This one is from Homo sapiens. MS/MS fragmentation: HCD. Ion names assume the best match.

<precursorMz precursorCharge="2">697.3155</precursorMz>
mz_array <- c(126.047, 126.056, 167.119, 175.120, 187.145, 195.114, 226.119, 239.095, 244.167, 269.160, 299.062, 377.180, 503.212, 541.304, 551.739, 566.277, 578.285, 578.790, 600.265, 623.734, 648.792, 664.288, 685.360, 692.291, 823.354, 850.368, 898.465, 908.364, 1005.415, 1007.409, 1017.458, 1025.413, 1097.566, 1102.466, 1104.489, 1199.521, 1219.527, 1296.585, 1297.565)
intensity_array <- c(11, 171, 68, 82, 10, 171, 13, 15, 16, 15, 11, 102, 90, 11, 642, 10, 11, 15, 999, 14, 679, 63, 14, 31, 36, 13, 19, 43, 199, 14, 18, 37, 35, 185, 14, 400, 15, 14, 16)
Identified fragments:
m/z 175.120: y1 +R
m/z 377.180: y3 +SD
m/z 692.291: y6 +AED
m/z 908.364: y8 +SE
m/z 1005.415: y9 +P
m/z 503.212: y9 2+
m/z 1102.466: y10 +P
m/z 551.739: y10 2+
m/z 1199.521: y11 +P
m/z 600.265: y11 2+
m/z 1296.585: y12 +P
m/z 648.792: y12 2+
m/z 195.114: b2 +PP
m/z 1017.458: b10
m/z 1104.489: b11 +S
m/z 1219.527: b12 +D
m/z 167.119: a2
Suggested sequence: PPPPPSEAEDSDR
Chance of being right: 99%
Modifications: none
Elemental formula: C58H88N16O24
Explained intensity: 87%
Neutral mass: 1392.616 Da
Residues the ladder does not order: S6-E7, A8-D10